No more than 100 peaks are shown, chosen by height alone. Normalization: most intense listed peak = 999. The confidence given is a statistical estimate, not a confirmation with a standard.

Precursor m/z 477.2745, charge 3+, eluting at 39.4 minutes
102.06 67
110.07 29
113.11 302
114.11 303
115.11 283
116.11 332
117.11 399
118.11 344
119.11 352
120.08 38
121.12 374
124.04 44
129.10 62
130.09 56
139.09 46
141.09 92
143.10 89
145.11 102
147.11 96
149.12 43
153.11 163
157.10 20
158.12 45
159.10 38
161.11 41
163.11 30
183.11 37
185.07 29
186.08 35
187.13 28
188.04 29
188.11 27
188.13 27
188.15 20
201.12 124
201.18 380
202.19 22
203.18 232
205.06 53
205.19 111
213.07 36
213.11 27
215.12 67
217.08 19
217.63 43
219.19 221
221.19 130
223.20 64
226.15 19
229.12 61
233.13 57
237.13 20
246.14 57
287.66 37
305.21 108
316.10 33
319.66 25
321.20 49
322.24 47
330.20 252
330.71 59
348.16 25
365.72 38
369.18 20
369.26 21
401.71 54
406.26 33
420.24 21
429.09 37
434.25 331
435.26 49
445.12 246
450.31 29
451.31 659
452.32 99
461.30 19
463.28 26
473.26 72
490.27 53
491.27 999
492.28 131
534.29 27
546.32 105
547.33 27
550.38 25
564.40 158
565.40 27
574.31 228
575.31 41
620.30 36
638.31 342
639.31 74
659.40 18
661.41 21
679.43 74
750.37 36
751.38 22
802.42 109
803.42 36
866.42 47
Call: (itraq8)-EGM(ox)IDIK(itraq8) (near certain, 99%)
Mods: an iTRAQ 8-plex tag on the N-terminus, oxidation on M3 and an iTRAQ 8-plex tag on K7
Molecular formula: C48[13C]14H108N14[15N]2O19S
Precursor mass error: -6.4 ppm
Explained intensity: 61%
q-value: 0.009
Protein: Ras-related protein Rab-6B (Rab6b, A0A0G2JT78)
Precursor neutral mass: 1428.802 Da
Explained peaks: y1 (451.31) | y2 (564.40) | y3 (679.43) | b1 (434.25) | b2 (491.27) | b3 (638.31) | b4 (751.38) | b5 (866.42) | y3-H2O (661.41) | y6-NH3++ (490.27) | b2-H2O (473.26) | b3-CH4SO (574.31) | b3-H2O (620.30) | b5-CH4SO (802.42) | a1 (406.26) | a2 (463.28) | immonium E (102.06) | cleaved tag (305.21) | reporter (113.11) | reporter (114.11) | reporter (115.11) | reporter (116.11) | reporter (117.11) | reporter (118.11) | reporter (119.11) | reporter (121.12) | b1 13C (435.26) | y1 13C (452.32) | b2 13C (492.28) | y2 13C (565.40) | b3-CH4SO 13C (575.31) | b3 13C (639.31) | b5-CH4SO 13C (803.42)

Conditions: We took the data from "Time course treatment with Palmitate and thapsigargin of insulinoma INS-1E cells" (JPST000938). The analysed material came from Rattus rattus. Experimental condition: material: INS-1E insulinoma cells; strain: INS-1E. The protein sample was treated with trypsin for digestion. These are HCD spectra acquired on LTQ Orbitrap Velos.